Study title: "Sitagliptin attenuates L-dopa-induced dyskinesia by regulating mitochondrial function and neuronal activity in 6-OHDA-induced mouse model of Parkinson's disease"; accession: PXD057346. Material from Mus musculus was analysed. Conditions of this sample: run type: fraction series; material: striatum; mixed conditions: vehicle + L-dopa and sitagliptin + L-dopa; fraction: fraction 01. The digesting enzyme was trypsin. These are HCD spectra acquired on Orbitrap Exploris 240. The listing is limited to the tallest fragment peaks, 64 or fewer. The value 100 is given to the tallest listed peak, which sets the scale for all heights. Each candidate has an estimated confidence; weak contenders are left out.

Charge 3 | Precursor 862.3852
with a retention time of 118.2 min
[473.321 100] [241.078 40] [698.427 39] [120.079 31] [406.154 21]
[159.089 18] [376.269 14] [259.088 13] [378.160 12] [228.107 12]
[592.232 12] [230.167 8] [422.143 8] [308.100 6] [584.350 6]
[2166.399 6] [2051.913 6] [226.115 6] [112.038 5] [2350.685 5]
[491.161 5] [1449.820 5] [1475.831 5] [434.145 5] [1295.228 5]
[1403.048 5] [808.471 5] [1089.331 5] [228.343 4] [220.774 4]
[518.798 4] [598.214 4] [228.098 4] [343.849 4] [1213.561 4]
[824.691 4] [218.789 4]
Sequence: (+42.01)-SEFWLC(+57.02)FNC(+57.02)C(+57.02)IAEQPQPK(+229.16) (90%)
Theoretical neutral mass: 2584.1752 Da
Explained intensity: 76%
Backbone bonds with an ion: 6 of 17
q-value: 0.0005
Taxon: Mus musculus
Peak annotations:
376.269  y1
473.321  y2
698.427  y4
259.088  b2
406.154  b3
592.232  b4
584.350  y3-NH3
241.078  b2-H2O
378.160  a3
226.115  QP internal
308.100  C(+57.02)F internal
422.143  C(+57.02)FN internal
434.145  C(+57.02)C(+57.02)I internal
120.079  F immonium
159.089  W immonium
230.167  intact tag